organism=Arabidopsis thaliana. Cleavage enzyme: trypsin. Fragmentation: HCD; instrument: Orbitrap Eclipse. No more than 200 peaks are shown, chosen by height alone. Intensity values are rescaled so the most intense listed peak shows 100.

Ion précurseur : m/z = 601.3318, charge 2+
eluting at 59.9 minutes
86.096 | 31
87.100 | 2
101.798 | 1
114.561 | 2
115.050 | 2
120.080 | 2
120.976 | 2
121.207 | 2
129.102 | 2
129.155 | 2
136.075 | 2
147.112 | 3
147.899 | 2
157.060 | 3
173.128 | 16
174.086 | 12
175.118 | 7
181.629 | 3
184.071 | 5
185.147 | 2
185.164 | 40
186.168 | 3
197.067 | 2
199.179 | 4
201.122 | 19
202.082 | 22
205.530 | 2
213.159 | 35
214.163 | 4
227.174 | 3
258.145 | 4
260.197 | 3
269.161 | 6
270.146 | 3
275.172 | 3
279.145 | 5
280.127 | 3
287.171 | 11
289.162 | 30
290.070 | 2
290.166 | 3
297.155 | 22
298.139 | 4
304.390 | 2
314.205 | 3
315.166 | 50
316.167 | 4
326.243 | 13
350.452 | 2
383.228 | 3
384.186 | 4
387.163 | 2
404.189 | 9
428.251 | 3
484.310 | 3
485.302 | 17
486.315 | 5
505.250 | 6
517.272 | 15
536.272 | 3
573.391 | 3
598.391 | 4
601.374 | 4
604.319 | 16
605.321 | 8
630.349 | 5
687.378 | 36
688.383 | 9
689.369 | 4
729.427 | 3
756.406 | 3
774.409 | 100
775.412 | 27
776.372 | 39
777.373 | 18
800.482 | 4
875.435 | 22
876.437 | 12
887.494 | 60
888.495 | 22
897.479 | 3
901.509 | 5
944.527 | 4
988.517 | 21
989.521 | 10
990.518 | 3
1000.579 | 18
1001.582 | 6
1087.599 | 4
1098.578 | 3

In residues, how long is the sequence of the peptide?
The peptide has 12 residues.

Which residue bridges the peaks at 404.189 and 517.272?
The separation is 113.083, consistent with leucine or isoleucine (L/I) at residue mass 113.084.

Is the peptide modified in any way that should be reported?
The answer is no.

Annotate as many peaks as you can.
175.12 = y1, 289.16 = y3, 404.19 = y4, 517.27 = y5, 687.38 = y7, 774.41 = y8, 887.49 = y9, 1000.58 = y10, 1087.60 = y11, 202.08 = b2, 315.17 = b3, 428.25 = b4, 387.16 = y4-NH3, 756.41 = y8-H2O, 184.07 = b2-H2O, 297.16 = b3-H2O, 298.14 = b3-NH3, 174.09 = a2, 287.17 = a3, 115.05 = int. GG, 173.13 = int. SL-CO, 199.18 = int. LL-CO, 201.12 = int. SL, 227.17 = int. LL, 258.15 = int. LSG, 314.21 = int. SLL, 86.10 = L/I immonium, 87.10 = L/I immonium 13C, 290.17 = y3 13C, 316.17 = b3 13C, 688.38 = y7 13C, 775.41 = y8 13C, 888.50 = y9 13C, 1001.58 = y10 13C

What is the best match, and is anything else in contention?
NSLLSGIIDGGR, probability 0.99